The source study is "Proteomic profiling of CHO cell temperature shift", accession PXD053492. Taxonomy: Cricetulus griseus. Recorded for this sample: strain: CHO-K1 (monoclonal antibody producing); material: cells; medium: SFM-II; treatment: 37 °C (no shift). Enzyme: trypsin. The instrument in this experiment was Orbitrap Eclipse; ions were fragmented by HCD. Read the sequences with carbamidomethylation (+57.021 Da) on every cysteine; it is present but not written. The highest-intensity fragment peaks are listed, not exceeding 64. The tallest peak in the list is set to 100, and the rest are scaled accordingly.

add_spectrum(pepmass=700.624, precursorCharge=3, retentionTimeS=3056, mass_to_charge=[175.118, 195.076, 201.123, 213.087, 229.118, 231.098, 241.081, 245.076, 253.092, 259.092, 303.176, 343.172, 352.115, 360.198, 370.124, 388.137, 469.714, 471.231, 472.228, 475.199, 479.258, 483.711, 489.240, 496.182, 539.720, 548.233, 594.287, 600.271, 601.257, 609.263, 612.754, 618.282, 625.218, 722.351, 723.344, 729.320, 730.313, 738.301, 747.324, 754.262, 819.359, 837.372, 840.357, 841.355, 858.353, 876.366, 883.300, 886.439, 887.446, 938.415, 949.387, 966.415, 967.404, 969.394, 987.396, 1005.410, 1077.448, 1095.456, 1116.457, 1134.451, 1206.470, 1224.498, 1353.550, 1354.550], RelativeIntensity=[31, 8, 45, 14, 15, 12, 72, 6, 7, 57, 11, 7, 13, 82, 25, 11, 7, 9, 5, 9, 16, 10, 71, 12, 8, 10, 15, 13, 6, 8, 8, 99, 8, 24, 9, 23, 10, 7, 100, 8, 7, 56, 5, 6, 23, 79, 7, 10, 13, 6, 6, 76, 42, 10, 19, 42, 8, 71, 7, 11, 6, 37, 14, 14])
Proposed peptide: DLIHDQDEEEEEEEGQR
Probability: 99%
Mods: none; Molecular formula: C83H126N24O40; Bond coverage: 14 of 16; Protein: NSFL1 cofactor p47 (Nsfl1c, G3H6Y6); Location: 77-93; Order taken from the database: D1-L2, I3-H4
Peak assignments:
mz,ion
175.118,y(1)
201.123,a(2)
229.118,b(2)
231.098,internal EE-CO
241.081,internal EE-H2O
245.076,internal DE
253.092,internal HD
259.092,internal EE
303.176,y(2)
343.172,y(3)-NH3
360.198,y(3)
370.124,internal EEE-H2O
388.137,internal EEE
471.231,y(4)-H2O
475.199,b(8)-NH3²⁺
479.258,b(4)
483.711,b(8)²⁺
489.240,y(4)
539.720,b(9)-NH3²⁺
548.233,b(9)²⁺
594.287,b(5)
600.271,y(5)-H2O
601.257,y(5)-NH3
612.754,b(10)²⁺
618.282,y(5)
722.351,b(6)
729.320,y(6)-H2O
747.324,y(6)
819.359,b(7)-H2O
837.372,b(7)
858.353,y(7)-H2O
876.366,y(7)
938.415,a(8)
949.387,b(8)-NH3
966.415,b(8)
987.396,y(8)-H2O
1005.410,y(8)
1077.448,b(9)-H2O
1095.456,b(9)
1134.451,y(9)
1224.498,b(10)
1353.550,b(11)
1354.550,b(11) 13C